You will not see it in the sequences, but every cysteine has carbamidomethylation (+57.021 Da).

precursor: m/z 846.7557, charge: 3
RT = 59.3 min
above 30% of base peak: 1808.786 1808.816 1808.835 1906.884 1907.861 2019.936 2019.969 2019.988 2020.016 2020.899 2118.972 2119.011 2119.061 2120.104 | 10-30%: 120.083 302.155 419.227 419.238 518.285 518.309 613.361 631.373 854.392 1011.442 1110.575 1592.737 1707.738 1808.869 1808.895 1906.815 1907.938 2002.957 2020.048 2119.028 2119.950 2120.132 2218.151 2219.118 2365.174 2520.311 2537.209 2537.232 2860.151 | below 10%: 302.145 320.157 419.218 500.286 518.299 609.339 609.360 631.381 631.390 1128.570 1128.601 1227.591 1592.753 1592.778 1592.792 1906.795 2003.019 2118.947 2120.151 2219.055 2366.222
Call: ATFVVLVTDGNGHVEMVCPHLSR
P(correct): 90%
Competing matches: nothing close
Modified residues: only the fixed ones | Error: -2.6 ppm | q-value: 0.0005 | Observed mass: 2537.245 Da | Residues whose order the peaks leave open: A1-F3, G10-H13, V14-C18, P19-R23
Ion assignments: y5 609.339, y10 1227.591, y14 1592.737, y15 1707.738, y15^2 854.392, y16 1808.816, y17 1907.861, y20 2219.118, b3 320.157, b4 419.227, b5 518.299, b6 631.381, y18-18 2002.957, b3-18 302.145, b5-18 500.286, b6-18 613.361, immonium F 120.083

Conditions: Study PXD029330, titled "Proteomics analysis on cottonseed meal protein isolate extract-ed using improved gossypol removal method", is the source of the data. Taxon: Gossypium hirsutum. Experimental condition: material: cottonseed meal protein isolate; treatment: gossypol removal (phosphoric acid in ethanol). Digestion enzyme: trypsin. Instrument = TripleTOF 6600.